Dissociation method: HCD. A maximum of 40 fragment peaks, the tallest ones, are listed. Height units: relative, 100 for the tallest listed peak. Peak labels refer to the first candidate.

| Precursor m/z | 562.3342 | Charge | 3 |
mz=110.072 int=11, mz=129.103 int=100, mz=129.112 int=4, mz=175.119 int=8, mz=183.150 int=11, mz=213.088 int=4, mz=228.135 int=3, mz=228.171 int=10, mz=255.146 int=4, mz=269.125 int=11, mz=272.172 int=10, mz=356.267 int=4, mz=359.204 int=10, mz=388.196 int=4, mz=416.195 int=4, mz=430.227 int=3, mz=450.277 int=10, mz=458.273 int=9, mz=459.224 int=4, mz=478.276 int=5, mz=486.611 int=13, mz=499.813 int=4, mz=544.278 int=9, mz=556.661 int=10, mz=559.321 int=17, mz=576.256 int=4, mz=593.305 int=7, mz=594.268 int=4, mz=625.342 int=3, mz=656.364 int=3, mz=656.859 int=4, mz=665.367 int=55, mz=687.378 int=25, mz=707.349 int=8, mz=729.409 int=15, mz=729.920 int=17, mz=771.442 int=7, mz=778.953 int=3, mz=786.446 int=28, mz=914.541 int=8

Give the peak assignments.
175.119: y1+
272.172: y2+
359.204: y3+
458.273: y4+
559.321: y5+
687.378: y6+
786.446: y7+
914.541: y8+
665.367: y12++
729.409: y13++
486.611: y13+++
778.953: y14++
228.171: b2+
356.267: b3+
450.277: b8++
499.813: b9++
255.146: y2-NH3+
656.364: y12-H2O++
656.859: y12-NH3++
556.661: parent-NH3+++
228.135: internal VQ
269.125: internal PGN
416.195: internal PGNF
129.112: Imm-R

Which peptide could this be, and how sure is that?
KVKPGNFKVQTVSPR
ID confidence: 0.99
Competing matches: n/a